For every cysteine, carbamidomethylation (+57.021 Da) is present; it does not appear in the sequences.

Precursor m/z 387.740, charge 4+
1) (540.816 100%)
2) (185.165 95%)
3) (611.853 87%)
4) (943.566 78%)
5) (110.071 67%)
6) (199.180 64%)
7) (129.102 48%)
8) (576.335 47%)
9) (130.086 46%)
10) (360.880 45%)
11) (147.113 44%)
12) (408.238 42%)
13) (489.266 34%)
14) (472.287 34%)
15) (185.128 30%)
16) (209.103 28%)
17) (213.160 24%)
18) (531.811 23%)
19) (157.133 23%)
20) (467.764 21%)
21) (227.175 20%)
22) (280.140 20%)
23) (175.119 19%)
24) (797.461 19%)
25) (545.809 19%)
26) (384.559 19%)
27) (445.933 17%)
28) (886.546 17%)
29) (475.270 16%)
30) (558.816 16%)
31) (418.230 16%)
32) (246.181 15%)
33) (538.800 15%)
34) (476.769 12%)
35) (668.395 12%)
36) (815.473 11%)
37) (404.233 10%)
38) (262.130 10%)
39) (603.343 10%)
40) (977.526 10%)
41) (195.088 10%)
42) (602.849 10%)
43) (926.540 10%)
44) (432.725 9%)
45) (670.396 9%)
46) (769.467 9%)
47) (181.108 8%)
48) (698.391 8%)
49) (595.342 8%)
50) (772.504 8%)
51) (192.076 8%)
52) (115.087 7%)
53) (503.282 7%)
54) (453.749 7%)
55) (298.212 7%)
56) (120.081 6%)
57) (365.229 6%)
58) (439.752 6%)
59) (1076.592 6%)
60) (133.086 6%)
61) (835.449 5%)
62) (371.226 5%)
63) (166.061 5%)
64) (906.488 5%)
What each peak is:
y10^2: 540.816
a2: 185.165
y12^2: 611.853
y9: 943.566
Imm-H: 110.071
int(LI-28): 199.180
y1-18: 129.102
y11^2: 576.335
y1-17: 130.086
y10^3: 360.880
y1: 147.113
y12^3: 408.238
y9^2: 472.287
int(IA): 185.128
int(AH): 209.103
b2: 213.160
y10-18^2: 531.811
int(IA-28): 157.133
int(LI): 227.175
int(AAH): 280.140
y11^3: 384.559
y13^3: 445.933
y8: 886.546
y2: 246.181
y13^2: 668.395
y12-17^2: 603.343
int(HG): 195.088
y12-18^2: 602.849
y9-17: 926.540
int(AH-28): 181.108
b12^2: 595.342
y7: 772.504
int(LIA): 298.212
Plausible peptides: {"VLIAAHGNSLRGIVK": "99%"}
Modifications: none; Formula: C69H122N22O18; Theoretical neutral mass: 1546.9307 Da; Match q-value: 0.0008; Neutral mass: 1546.931 Da; Order not shown by the fragments: V1-L2, S9-G12

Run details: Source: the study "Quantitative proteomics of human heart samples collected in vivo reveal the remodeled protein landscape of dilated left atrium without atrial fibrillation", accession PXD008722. Origin (species): Homo sapiens. The sample: material: right atrium biopsy; clinical group: mitral valve regurgitation; fraction: 7. Proteolysis: trypsin. Instrument: Q Exactive (fragmentation by HCD).